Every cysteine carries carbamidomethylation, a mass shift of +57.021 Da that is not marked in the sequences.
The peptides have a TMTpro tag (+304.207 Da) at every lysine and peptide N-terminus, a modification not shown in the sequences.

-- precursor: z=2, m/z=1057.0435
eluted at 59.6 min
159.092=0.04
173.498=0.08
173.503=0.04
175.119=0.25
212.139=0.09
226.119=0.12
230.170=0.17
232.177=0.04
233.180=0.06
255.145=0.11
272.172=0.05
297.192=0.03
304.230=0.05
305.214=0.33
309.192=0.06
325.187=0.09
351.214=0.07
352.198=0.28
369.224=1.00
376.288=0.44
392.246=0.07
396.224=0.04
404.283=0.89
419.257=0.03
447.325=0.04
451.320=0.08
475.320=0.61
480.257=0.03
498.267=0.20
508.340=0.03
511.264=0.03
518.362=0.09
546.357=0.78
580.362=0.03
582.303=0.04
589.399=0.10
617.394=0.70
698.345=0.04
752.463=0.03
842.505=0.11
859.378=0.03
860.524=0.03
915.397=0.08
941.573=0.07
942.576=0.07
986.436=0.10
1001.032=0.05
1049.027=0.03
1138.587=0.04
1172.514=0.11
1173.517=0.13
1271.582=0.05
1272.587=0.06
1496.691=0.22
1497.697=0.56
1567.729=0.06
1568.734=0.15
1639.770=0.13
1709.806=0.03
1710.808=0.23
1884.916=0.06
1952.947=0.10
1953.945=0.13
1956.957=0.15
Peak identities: y1 +R at 175.119, y2 +P at 272.172, y3 +P at 369.224, y4 +E at 498.267, y6 +AE at 698.345, y8 +GC at 915.397, y9 +A at 986.436, y10 +W at 1172.514, y11 +V at 1271.582, y13 +PQ at 1496.691, y14 +A at 1567.729, y16 +AA at 1709.806, b1 +V at 404.283, b2 +A at 475.320, b3 +A at 546.357, b4 +A at 617.394, b6 +PQ at 842.505, b7 +V at 941.573, y2-NH3 at 255.145, y3-H2O at 351.214, y3-NH3 at 352.198, y4-H2O at 480.257, a1 at 376.288, a2 at 447.325, a3 at 518.362, a4 at 589.399, int PQ at 226.119, int PQV at 325.187, int APQV at 396.224, int PQVW at 511.264, int PQVWA at 582.303, imm(W) at 159.092, tag ion at 305.214, b7 M+1 at 942.576, y10 M+1 at 1173.517, y11 M+1 at 1272.587
Candidate: VAAAPQVWAGCAEEPPR 99%
PTMs: only the fixed ones
Backbone bonds with an ion: 13 of 16
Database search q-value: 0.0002
Taxon: Rattus norvegicus

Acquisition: Taxon: Rattus norvegicus. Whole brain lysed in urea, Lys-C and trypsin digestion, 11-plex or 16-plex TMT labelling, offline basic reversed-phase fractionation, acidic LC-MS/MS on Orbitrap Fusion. Conditions of this sample: material: whole brain. Digestion was done with trypsin. Fragmentation by HCD; spectra measured on Orbitrap Fusion.